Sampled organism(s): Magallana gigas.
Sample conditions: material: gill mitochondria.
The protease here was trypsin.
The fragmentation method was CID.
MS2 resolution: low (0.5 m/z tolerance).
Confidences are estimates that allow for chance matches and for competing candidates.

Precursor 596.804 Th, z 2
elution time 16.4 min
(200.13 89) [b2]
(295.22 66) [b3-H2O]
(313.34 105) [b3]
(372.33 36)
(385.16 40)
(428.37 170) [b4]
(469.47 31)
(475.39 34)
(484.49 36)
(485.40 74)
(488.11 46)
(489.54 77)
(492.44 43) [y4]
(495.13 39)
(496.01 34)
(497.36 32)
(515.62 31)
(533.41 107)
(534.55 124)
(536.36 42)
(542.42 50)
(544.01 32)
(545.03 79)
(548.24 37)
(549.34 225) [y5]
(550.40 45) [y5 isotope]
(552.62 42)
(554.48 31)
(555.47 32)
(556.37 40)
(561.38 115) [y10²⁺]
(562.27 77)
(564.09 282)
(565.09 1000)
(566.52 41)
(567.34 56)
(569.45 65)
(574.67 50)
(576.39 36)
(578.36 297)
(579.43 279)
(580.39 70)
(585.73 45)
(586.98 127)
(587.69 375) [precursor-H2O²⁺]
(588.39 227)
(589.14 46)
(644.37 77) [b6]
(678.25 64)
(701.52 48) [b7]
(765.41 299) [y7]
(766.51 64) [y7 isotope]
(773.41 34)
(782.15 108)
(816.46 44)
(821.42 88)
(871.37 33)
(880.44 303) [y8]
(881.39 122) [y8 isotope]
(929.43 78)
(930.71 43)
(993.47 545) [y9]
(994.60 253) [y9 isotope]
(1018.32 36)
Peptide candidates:
  AKIDSEGGLM(ox)R (confidence 99%)
Intensity explained: 40%
Bond coverage: 6 of 10
Precursor neutral mass: 1191.593 Da
Order taken from the database: S5-E6, G8-R11